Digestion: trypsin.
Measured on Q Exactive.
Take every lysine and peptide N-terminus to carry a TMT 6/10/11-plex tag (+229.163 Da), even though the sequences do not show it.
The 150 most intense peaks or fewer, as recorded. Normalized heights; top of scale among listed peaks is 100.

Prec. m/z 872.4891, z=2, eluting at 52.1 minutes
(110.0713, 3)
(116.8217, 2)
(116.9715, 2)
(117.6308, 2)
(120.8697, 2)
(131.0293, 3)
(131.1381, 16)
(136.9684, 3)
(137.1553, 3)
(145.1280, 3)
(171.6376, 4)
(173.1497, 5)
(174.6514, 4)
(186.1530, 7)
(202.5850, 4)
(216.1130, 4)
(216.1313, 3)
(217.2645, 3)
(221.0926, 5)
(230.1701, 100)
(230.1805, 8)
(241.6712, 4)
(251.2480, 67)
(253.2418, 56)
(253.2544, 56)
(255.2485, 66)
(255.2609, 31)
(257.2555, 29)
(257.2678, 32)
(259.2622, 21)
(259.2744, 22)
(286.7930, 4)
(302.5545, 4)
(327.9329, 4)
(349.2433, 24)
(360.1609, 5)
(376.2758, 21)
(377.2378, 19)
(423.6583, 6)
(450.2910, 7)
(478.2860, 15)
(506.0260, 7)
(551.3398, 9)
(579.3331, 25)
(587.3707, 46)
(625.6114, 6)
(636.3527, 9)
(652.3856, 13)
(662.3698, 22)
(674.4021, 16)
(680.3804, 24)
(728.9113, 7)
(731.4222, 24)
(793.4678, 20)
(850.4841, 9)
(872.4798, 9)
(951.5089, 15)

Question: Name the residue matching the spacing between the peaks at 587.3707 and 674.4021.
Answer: A residue mass of 87.0320, that of serine (S), matches the observed gap of 87.0314.

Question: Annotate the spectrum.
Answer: reporter (131.1381); whole tag (230.1701); a1 (349.2433); y1 (376.2758); b1 (377.2378); a2 (450.2910); b2 (478.2860); a3 (551.3398); b3 (579.3331); y3 (587.3707); a4 (652.3856); b4-H2O (662.3698); y4 (674.4021); b4 (680.3804); y5 (731.4222); b5 (793.4678); b6 (850.4841); y7 (951.5089)

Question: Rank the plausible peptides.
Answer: FTTTIGYGSPNK
P(correct): 0.99